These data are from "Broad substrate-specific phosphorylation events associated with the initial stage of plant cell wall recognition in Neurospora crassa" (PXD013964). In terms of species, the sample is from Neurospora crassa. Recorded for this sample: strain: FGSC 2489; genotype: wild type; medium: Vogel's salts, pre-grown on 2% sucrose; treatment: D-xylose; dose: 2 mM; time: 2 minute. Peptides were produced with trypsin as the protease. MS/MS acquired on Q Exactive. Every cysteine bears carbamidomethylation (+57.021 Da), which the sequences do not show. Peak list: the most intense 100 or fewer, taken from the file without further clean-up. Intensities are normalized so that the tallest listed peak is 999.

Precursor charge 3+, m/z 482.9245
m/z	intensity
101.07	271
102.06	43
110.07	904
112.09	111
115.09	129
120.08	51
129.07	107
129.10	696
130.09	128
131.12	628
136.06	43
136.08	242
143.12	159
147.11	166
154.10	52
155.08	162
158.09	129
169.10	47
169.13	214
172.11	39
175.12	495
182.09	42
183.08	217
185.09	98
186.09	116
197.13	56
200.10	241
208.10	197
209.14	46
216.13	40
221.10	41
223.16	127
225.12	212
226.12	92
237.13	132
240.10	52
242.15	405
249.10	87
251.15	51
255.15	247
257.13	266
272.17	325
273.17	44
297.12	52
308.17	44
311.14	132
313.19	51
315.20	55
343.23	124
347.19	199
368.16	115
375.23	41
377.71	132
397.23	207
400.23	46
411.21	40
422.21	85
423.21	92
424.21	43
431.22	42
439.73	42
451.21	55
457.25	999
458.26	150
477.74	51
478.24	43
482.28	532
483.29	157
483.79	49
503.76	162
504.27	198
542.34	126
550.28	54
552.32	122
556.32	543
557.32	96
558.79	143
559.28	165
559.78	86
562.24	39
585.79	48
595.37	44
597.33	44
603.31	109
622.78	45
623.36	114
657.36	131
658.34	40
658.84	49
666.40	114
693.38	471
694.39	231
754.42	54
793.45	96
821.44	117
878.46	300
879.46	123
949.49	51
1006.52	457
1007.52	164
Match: LQAQGAGQHVGQPR [99%]
Elemental formula: C60H99N23O19
Calculated monoisotopic mass: 1445.7488 Da
Share of listed intensity explained: 54%
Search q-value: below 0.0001
Neutral mass: 1445.752 Da
Order not fixed by the main ion series: L1-Q2
Peak assignments: imm. Q 101.07, imm. H 110.07, imm. R-NH3 112.09, int. GA 129.07, y1-NH3 158.09, int. QA-CO 172.11, y1 175.12, int. QG 186.09, int. QA 200.10, int. HV-CO 209.14, b2-NH3 225.12, int. QP 226.12, int. HV 237.13, b2 242.15, y2-NH3 255.15, int. AQG 257.13, y2 272.17, y2 13C 273.17, b3 313.19, y6(2+) 347.19, y3 400.23, int. GQHV 422.21, y8-NH3(2+) 431.22, y8(2+) 439.73, y4 457.25, y4 13C 458.26, y10(2+) 503.76, y5 556.32, y5 13C 557.32, y11-NH3(2+) 559.28, y11-NH3(2+) 13C 559.78, y12(2+) 603.31, y13-NH3(2+) 658.84, y6 693.38, y6 13C 694.39, y7 821.44, y8 878.46, y9 949.49, y10 1006.52